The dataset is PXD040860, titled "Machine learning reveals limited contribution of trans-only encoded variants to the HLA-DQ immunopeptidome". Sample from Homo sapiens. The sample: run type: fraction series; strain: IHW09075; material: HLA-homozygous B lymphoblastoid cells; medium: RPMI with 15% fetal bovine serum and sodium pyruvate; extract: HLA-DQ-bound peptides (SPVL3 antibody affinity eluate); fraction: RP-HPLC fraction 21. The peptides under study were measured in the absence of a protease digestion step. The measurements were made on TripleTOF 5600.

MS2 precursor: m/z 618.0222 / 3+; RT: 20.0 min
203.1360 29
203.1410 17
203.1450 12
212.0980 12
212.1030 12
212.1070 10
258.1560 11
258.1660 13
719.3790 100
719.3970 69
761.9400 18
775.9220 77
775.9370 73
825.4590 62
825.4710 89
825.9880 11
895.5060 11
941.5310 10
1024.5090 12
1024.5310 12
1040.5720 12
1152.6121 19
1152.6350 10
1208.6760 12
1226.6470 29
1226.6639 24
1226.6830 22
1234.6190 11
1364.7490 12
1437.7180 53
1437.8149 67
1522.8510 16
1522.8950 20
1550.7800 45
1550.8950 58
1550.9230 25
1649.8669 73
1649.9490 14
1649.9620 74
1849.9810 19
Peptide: WVKELQRQASPNIVIA
How sure: good
Chemical formula: C84H138N24O23; Calculated monoisotopic mass: 1851.0367 Da; Cleavages seen: 4 of 15; Precursor neutral mass: 1851.045 Da
Fragment assignments: y2 = 203.14; b10 = 1226.66; b12 = 1437.72; b12++ = 719.38; b13 = 1550.90; b13++ = 775.92; b14 = 1649.95; b14++ = 825.46; y9-NH3 = 895.51; b10-H2O = 1208.68; a2 = 258.16; a13 = 1522.85